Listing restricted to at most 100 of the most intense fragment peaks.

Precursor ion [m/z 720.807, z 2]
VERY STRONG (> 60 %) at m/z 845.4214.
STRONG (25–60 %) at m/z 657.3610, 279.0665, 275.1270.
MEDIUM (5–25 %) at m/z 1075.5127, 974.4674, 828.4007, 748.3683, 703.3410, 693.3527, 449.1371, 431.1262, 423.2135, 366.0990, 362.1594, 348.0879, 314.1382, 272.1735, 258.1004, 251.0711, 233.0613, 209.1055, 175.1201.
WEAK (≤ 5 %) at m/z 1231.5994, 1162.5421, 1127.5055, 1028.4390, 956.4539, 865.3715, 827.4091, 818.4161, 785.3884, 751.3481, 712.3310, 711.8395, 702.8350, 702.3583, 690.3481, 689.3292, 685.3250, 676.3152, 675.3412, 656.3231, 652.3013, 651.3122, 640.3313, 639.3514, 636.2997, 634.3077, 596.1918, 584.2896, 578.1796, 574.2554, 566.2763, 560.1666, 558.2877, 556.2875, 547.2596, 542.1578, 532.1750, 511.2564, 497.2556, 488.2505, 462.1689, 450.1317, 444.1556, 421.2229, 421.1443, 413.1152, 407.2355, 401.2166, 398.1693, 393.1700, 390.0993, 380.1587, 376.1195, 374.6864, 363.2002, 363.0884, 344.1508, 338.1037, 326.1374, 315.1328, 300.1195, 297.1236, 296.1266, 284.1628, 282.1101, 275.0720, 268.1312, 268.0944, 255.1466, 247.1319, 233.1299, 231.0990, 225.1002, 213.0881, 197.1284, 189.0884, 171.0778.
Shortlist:
#1 M(diox)DSTEPPYSEPR (85%)
Monoisotopic mass: 1439.5875 Da; Share of listed intensity explained: 55%; Order not fixed by the main ion series: M1-D2
Fragment matches: 171.0778 internal ST-H2O | 175.1201 y1 | 189.0884 internal ST | 213.0881 internal TE-H2O | 231.0990 internal TE | 251.0711 a2 | 255.1466 y2-NH3 | 272.1735 y2 | 279.0665 b2 | 296.1266 internal SEP-H2O | 314.1382 internal SEP | 338.1037 a3 | 348.0879 b3-H2O | 366.0990 b3 | 374.6864 y6^2 | 401.2166 y3 | 423.2135 y7^2 | 449.1371 b4-H2O | 488.2505 y4 | 574.2554 internal PPYSE | 578.1796 b5-H2O | 596.1918 b5 | 651.3122 y5 | 748.3683 y6 | 827.4091 y7-H2O | 828.4007 y7-NH3 | 845.4214 y7 | 956.4539 y8-H2O | 974.4674 y8 | 1075.5127 y9 | 1162.5421 y10

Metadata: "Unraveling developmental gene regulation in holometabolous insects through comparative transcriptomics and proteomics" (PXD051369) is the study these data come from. The sample was sourced from Bombyx mori. Conditions of this sample: material: whole animal; time: egg, freshly laid (white); stage: egg. Cleavage enzyme: trypsin. These are HCD spectra acquired on Orbitrap Exploris 480.